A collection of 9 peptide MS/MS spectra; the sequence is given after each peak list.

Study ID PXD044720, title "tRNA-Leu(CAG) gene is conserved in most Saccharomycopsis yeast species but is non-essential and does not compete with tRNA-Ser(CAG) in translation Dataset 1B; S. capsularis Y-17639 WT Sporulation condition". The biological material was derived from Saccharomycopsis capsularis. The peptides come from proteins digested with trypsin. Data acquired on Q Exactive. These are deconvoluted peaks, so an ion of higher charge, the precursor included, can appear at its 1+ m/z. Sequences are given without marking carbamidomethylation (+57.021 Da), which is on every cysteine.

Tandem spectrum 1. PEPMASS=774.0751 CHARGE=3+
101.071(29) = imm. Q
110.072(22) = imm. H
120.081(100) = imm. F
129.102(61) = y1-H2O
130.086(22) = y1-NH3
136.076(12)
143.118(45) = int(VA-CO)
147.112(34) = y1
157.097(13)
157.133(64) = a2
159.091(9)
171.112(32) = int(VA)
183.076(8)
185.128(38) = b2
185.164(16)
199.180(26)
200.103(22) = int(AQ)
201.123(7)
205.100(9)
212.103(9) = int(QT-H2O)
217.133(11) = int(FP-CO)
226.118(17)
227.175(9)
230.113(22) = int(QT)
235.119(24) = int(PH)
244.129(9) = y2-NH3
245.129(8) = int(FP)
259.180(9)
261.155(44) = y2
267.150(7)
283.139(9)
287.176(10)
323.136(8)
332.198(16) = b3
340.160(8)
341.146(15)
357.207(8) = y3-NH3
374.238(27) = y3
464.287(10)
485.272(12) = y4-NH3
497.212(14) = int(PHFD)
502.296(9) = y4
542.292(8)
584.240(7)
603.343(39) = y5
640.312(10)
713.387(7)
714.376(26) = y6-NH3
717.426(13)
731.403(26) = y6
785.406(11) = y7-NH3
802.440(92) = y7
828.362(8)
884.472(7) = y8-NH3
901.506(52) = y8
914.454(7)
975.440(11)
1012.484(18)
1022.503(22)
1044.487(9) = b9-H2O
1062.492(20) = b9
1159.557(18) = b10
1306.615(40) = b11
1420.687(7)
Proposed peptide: ALFFPHFDSPFLVAQTQLNK (0.99)
Elemental formula: C112H162N26O28; Residues the ladder does not order: A1-L2, F4-S9

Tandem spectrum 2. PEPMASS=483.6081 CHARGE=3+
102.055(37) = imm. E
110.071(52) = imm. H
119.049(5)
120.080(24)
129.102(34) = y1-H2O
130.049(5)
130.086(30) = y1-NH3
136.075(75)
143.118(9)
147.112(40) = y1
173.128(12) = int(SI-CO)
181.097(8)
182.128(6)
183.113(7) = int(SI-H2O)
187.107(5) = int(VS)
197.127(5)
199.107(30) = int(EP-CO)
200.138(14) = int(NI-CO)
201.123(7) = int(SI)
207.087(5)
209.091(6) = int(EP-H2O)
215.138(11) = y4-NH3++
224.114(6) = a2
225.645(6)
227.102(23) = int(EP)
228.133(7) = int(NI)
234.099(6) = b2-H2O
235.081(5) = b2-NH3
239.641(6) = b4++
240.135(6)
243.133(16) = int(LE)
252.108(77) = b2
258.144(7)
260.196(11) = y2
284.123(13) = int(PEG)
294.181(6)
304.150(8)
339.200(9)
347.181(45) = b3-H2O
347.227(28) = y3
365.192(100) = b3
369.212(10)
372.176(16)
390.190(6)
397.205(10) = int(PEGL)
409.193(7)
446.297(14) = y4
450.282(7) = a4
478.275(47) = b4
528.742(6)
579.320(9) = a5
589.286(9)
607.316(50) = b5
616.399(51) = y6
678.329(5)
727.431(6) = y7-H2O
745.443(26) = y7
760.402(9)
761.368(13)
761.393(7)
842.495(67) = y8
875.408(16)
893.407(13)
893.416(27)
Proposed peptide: HNILEPEGLVSIK (0.99)
Elemental formula: C65H109N17O20; Residues the ladder does not order: H1-N2, G8-L9

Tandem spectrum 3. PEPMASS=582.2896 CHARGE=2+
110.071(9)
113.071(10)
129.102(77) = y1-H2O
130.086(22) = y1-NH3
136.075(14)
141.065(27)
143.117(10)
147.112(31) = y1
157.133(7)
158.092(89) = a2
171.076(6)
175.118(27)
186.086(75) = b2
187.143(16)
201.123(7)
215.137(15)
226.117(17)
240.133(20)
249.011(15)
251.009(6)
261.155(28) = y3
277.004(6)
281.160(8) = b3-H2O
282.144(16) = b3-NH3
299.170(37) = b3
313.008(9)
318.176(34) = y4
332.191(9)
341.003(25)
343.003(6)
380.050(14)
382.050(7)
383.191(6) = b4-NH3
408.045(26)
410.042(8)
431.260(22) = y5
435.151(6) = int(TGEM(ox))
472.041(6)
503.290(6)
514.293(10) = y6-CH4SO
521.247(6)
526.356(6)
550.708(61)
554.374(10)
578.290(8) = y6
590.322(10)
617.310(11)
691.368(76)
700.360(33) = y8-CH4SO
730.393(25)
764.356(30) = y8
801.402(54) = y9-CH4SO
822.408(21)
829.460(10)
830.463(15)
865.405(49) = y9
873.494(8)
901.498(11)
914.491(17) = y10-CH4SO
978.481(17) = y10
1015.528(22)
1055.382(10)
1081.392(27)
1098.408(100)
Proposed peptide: NALTGEM(ox)IGGGK (0.99)
Elemental formula: C47H82N14O18S; Residues the ladder does not order: N1-A2, G5-E6

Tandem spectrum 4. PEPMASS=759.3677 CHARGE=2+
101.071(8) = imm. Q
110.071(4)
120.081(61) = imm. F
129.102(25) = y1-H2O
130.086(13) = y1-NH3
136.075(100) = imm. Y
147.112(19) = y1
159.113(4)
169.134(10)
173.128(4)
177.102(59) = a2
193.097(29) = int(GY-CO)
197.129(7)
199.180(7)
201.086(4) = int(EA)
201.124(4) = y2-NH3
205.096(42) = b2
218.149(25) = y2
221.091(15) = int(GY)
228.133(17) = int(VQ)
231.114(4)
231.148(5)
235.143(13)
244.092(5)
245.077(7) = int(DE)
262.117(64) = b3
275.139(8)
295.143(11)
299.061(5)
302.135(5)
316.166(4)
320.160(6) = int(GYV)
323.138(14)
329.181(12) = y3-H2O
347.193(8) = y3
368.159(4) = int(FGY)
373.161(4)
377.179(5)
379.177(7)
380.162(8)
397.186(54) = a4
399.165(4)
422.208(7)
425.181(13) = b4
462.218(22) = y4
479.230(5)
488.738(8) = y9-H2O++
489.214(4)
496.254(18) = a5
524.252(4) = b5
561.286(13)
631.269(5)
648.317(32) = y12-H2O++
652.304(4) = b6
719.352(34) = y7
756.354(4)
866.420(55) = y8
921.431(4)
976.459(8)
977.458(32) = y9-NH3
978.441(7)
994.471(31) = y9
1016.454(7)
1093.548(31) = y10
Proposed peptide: GFGYVQFGSIDEAK (0.99)
Elemental formula: C70H100N16O22; Residues the ladder does not order: G1-F2, G8-I10

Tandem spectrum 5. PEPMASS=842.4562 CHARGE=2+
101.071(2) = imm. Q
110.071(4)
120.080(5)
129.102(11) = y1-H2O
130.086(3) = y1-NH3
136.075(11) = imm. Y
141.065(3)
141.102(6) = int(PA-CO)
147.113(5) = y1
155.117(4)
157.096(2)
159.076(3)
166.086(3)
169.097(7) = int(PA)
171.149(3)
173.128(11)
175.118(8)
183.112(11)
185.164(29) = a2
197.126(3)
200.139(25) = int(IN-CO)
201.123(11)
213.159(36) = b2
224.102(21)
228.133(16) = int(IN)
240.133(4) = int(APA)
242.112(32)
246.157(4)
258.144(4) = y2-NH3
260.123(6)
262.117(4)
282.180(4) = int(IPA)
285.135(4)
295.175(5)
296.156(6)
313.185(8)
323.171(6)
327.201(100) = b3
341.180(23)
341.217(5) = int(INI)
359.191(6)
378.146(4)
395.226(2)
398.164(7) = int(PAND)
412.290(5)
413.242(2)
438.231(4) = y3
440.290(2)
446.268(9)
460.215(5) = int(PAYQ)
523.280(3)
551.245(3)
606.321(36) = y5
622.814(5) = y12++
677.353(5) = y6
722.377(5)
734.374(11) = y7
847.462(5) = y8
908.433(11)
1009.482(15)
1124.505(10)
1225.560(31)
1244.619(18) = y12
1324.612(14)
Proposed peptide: VINIPANDLGAPAYQK (0.99)
Elemental formula: C76H122N20O23; Residues the ladder does not order: V1-I2, P5-D8, P12-A13, Y14-Q15

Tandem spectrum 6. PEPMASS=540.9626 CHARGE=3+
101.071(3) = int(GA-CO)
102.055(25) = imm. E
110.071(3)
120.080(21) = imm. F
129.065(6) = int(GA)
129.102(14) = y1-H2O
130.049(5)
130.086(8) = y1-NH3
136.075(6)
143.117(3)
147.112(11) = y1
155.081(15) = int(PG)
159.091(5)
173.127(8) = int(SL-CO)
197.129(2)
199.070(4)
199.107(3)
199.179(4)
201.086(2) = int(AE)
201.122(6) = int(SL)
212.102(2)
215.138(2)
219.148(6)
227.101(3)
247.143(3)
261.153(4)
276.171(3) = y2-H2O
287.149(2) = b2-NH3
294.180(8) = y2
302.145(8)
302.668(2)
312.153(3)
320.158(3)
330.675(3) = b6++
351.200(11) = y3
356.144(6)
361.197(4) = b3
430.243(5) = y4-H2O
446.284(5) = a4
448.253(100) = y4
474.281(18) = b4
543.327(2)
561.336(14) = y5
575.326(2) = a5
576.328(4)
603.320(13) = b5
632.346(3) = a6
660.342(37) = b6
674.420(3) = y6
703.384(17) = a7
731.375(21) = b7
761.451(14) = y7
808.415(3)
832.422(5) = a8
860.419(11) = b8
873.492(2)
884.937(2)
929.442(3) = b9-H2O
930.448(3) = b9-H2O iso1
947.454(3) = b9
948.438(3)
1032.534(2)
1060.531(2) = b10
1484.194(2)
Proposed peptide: RFGLEGAESLIPGFK (0.99)
Elemental formula: C75H117N19O21; Residues the ladder does not order: R1-G3

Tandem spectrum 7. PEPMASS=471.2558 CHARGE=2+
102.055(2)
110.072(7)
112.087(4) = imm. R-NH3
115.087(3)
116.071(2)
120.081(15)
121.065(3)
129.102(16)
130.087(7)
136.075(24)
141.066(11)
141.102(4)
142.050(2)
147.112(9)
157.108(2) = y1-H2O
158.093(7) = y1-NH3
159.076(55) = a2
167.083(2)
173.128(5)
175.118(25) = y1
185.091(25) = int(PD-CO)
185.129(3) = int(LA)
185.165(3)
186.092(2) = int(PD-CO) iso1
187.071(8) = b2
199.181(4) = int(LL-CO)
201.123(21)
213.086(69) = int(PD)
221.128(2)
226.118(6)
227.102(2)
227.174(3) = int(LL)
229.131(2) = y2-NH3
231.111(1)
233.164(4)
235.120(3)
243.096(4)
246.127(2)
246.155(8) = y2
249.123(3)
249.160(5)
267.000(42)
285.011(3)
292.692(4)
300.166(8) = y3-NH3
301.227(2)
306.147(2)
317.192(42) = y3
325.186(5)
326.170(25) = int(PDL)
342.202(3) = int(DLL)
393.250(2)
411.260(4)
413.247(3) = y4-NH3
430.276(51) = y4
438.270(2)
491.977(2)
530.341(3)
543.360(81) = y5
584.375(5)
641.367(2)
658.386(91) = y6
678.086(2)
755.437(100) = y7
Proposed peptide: DAPDLLAAR (0.99)
Elemental formula: C40H68N12O14; Residues the ladder does not order: D1-A2

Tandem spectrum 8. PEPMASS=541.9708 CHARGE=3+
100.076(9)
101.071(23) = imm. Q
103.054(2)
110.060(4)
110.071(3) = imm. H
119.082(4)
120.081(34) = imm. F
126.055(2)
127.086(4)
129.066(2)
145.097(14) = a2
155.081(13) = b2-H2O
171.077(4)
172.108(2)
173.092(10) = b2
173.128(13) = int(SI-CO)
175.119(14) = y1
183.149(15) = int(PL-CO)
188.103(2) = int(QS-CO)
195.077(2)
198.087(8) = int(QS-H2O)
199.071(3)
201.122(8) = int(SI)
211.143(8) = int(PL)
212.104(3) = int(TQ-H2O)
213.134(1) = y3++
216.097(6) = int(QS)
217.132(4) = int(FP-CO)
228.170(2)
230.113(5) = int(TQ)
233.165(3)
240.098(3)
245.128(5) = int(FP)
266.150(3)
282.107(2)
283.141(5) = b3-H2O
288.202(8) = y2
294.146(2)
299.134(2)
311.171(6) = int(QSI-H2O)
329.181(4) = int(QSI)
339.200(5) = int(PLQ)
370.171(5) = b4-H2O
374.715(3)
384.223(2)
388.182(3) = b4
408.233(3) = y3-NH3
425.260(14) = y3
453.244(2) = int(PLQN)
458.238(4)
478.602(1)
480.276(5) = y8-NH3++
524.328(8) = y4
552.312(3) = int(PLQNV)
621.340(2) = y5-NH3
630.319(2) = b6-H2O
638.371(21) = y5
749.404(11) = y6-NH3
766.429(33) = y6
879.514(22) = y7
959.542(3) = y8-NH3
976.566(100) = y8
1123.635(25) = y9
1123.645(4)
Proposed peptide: ATQSIFPLQNVHIR (0.99)
Elemental formula: C73H118N22O20; Residues the ladder does not order: A1-T2, Q3-S4

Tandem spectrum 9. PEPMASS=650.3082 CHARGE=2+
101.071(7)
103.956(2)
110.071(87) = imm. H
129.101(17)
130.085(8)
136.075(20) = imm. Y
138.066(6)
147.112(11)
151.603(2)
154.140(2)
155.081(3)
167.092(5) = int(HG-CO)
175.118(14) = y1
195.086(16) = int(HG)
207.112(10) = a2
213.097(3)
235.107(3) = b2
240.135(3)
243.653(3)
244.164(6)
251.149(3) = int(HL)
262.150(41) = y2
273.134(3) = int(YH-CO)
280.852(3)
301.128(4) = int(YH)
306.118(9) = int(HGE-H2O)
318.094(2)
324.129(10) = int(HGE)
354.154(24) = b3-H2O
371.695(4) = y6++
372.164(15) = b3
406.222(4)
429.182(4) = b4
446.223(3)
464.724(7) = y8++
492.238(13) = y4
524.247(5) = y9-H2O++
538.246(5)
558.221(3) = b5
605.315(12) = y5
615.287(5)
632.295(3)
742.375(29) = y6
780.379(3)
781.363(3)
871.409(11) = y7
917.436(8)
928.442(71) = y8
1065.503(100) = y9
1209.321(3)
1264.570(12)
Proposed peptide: AYHGEHLTESR (0.99)
Elemental formula: C55H82N18O19; Residues the ladder does not order: A1-Y2, T8-E9